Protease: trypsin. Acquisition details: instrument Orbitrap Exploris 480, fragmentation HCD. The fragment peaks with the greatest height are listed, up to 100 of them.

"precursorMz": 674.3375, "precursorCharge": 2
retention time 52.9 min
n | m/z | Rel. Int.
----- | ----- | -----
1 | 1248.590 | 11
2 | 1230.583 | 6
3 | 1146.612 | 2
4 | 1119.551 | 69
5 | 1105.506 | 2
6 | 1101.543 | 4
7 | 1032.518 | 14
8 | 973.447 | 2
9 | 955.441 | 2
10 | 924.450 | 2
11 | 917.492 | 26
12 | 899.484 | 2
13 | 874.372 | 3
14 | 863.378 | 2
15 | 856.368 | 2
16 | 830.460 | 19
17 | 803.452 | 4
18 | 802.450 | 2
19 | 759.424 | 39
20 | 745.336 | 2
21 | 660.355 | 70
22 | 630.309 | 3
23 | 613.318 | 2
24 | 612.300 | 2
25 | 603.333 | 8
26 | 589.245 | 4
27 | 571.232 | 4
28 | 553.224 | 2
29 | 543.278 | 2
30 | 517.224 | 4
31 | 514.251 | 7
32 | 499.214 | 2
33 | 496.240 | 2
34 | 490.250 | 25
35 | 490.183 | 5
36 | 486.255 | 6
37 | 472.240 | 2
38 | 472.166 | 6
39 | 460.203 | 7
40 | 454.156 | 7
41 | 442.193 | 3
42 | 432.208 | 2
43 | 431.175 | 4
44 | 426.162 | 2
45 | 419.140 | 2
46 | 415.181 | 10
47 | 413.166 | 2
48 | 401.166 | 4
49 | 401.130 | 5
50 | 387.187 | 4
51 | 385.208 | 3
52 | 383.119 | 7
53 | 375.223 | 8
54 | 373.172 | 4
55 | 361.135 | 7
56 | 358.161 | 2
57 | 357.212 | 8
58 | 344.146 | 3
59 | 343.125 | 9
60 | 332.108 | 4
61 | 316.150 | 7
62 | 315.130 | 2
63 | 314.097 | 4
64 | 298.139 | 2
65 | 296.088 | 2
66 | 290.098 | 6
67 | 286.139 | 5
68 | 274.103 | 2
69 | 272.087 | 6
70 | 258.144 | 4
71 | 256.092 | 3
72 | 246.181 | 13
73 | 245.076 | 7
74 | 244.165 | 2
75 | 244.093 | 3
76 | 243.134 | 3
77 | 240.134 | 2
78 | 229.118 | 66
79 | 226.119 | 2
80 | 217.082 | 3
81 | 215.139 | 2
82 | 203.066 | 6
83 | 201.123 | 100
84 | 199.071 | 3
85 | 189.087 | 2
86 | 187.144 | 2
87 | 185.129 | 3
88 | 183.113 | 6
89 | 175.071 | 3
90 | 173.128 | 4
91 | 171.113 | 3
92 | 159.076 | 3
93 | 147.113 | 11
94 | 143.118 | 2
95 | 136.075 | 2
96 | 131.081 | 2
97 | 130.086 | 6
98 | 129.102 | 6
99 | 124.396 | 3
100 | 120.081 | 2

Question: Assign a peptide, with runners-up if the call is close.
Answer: VESDSAVGIDEVK
Reliability: near certain, 99%
Competing matches: none

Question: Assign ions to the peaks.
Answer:
y1-18	129.102
y1-17	130.086
int SA-28	131.081
int AV-28	143.118
y1	147.113
int SA	159.076
int AV	171.113
int SD-28	175.071
int ES-28	189.087
int ES-18	199.071
a2	201.123
int SD	203.066
int ES	217.082
b2	229.118
int SAV-18	240.134
int DE	245.076
y2	246.181
int DSA-18	256.092
int SAV	258.144
int SDS-18	272.087
int DSA	274.103
int GID	286.139
int SDS	290.098
b3-18	298.139
int ESD-18	314.097
b3	316.150
int ESD	332.108
int DEV	344.146
y3-18	357.212
int IDE	358.161
int SDSA	361.135
int DSAV	373.172
y3	375.223
int VGID	385.208
b4-18	413.166
int GIDE	415.181
int ESDS	419.140
b4	431.175
y4-18	472.240
y4	490.250
b6-18	571.232
b6	589.245
y5	603.333
y6	660.355
b8	745.336
y7	759.424
y8	830.460
y9-18	899.484
y9	917.492
b10-18	955.441
b10	973.447
y10	1032.518
y11-18	1101.543
y11	1119.551
y12-18	1230.583
y12	1248.590

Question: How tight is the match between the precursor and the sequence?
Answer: m/z (calc) = 674.3355; error = +2.9 ppm.

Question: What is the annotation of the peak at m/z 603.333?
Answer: Identity of m/z 603.333: y5 - the last 5 residues (IDEVK), charge 1+.

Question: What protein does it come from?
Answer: PWI domain-containing protein (AXG93_4776s1050, A0A176VTI4), residues 512 to 524.

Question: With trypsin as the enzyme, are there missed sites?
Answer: None were missed.